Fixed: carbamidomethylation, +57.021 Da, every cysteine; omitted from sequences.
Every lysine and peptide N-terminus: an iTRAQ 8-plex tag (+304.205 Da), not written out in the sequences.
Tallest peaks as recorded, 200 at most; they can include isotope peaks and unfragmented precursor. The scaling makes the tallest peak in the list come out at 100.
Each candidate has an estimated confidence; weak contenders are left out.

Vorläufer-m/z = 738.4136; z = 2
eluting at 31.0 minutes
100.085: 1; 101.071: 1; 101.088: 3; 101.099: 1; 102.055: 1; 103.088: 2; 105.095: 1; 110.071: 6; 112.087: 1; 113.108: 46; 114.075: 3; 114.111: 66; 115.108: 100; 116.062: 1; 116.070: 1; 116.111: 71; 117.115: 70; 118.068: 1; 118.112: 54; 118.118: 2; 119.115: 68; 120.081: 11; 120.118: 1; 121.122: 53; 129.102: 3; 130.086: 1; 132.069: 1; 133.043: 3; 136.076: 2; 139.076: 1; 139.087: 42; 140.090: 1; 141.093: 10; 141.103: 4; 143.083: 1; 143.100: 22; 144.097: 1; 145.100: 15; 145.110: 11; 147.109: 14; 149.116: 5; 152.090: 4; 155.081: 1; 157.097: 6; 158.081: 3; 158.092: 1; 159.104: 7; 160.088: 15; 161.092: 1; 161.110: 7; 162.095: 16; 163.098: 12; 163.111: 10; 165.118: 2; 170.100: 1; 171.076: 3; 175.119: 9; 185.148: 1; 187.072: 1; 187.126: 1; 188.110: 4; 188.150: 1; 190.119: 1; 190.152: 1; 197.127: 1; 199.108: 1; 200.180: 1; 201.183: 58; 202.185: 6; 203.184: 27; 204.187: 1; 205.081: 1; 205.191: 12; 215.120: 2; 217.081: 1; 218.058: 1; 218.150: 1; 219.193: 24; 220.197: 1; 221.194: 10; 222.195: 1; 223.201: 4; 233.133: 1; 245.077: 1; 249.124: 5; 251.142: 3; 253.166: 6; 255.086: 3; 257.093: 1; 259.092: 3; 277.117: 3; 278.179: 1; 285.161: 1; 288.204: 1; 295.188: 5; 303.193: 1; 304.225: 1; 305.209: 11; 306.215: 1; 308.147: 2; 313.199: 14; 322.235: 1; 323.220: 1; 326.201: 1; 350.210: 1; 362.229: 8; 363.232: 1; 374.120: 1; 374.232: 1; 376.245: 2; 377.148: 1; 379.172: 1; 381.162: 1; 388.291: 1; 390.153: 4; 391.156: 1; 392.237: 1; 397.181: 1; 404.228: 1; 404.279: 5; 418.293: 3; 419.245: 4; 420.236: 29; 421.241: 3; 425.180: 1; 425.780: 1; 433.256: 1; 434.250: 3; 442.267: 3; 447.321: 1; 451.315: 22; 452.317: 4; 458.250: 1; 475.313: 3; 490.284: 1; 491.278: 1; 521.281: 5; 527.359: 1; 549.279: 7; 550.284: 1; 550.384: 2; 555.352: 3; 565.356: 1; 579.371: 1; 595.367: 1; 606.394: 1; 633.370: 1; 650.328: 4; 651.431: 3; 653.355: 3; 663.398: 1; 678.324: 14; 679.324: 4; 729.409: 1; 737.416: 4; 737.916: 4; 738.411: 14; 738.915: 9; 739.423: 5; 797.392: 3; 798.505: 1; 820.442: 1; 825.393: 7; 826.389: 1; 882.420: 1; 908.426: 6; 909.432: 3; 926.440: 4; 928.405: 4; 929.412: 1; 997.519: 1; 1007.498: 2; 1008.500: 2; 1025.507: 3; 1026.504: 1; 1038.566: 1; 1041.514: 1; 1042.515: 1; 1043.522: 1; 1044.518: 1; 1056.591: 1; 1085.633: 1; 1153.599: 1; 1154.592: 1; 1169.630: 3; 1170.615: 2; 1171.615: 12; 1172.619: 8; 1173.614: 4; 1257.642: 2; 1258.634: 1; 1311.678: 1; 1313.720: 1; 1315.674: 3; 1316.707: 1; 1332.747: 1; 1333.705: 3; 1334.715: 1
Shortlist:
  DQ(deam)EFTVK - 99%
Monoisotopic mass: 1474.8129 Da; Mass error: -0.2 ppm; Matched intensity: 53%; Taxon: Homo sapiens; Order taken from the database: none
Annotated peaks: 102.055 (imm(E)) | 113.108 (reporter ion) | 114.111 (reporter ion) | 115.108 (reporter ion) | 116.111 (reporter ion) | 117.115 (reporter ion) | 118.112 (reporter ion) | 118.118 (reporter ion) | 119.115 (reporter ion) | 120.118 (reporter ion) | 121.122 (reporter ion) | 392.237 (a1) | 420.236 (b1) | 421.241 (b1 iso1) | 451.315 (y1) | 452.317 (y1 iso1) | 521.281 (a2) | 549.279 (b2) | 550.284 (b2 iso1) | 550.384 (y2) | 650.328 (a3) | 651.431 (y3) | 678.324 (b3) | 679.324 (b3 iso1) | 729.409 (precursor-18^2+) | 738.411 (precursor^2+) | 738.915 (precursor^2+ iso1) | 739.423 (precursor^2+ iso2) | 797.392 (a4) | 798.505 (y4) | 825.393 (b4) | 826.389 (b4 iso1) | 908.426 (b5-18) | 909.432 (b5-18 iso1) | 926.440 (b5) | 1007.498 (b6-18) | 1008.500 (b6-18 iso1) | 1025.507 (b6) | 1026.504 (b6 iso1) | 1038.566 (y6-18) | 1056.591 (y6)

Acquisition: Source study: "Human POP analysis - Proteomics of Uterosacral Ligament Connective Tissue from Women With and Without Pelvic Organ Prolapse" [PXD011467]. The sample analysed here came from Homo sapiens. Conditions of this sample: material: uterosacral ligament connective tissue. Cleaved with trypsin. What were the spectra measured on? Q Exactive.